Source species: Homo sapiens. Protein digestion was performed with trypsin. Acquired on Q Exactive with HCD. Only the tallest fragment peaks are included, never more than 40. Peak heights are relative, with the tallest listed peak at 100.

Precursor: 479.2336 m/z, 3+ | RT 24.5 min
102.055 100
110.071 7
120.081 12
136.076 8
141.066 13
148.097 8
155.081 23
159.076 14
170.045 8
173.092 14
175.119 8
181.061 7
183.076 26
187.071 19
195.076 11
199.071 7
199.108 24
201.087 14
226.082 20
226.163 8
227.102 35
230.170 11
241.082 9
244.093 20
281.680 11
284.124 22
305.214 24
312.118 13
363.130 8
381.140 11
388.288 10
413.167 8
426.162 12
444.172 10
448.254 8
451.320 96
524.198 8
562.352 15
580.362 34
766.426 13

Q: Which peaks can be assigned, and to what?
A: 102.055 a1 | 451.320 y1 | 227.102 int. PE | 580.362 y2 | 183.076 b2-18 | 305.214 tag ion | 199.108 int. PE-28 | 284.124 int. PEG | 226.082 int. EN-18 | 244.093 int. EN | 187.071 int. EG | 562.352 y2-18 | 159.076 int. EG-28 | 201.087 b2 | 173.092 a2 | 312.118 b3-18 | 766.426 y4 | 426.162 b4-18 | 281.680 y2-18(2+) | 444.172 b4 | 226.163 y1(2+) | 413.167 int. PEGE | 524.198 b5-17

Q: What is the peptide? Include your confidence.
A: EAENPEGEEK[+304.2071]
Match confidence: confident, 99%

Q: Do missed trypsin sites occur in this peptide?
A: There are none.

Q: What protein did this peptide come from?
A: Hepatoma-derived growth factor (HDGF, P51858), residues 171 to 180.